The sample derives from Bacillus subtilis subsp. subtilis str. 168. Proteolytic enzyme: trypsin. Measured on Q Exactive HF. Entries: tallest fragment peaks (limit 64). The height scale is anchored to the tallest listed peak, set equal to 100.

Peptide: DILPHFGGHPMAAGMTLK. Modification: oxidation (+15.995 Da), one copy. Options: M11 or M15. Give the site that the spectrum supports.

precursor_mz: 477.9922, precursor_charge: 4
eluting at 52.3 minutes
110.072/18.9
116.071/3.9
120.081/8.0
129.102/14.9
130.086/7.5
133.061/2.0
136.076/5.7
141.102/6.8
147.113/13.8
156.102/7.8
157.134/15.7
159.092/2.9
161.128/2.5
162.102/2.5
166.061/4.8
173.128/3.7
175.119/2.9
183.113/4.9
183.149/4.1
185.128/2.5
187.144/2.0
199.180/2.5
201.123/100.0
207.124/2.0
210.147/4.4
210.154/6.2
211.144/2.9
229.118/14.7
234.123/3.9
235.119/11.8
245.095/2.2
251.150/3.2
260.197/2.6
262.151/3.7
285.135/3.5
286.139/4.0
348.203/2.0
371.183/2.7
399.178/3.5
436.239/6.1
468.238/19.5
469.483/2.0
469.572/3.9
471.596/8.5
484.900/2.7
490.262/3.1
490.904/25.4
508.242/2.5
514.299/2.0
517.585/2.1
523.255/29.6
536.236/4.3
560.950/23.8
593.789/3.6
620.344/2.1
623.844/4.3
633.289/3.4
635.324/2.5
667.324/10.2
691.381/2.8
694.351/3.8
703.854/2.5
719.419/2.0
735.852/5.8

So it is M11: DILPHFGGHPM(ox)AAGMTLK. Localization to M11 is in line with y6 at 620.344 and y7 at 691.381; localization to M15 is not.

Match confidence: 0.98
Assigned peaks: {"147.113": "y1", "260.197": "y2", "620.344": "y6", "691.381": "y7", "468.238": "y9^2", "593.789": "y12^2", "667.324": "y13^2", "735.852": "y14^2", "490.904": "y14^3", "523.255": "y15^3", "560.950": "y16^3", "229.118": "b2", "129.102": "y1-H2O", "130.086": "y1-NH3", "436.239": "y9-CH4SO^2", "635.324": "y13-CH4SO^2", "703.854": "y14-CH4SO^2", "201.123": "a2", "183.149": "internal LP-CO", "207.124": "internal PH-CO", "211.144": "internal LP", "235.119": "internal PH", "245.095": "internal PM(ox)", "285.135": "internal HF", "348.203": "internal LPH", "399.178": "internal HFGG", "633.289": "internal PHFGGH", "110.072": "immonium H", "120.081": "immonium F"}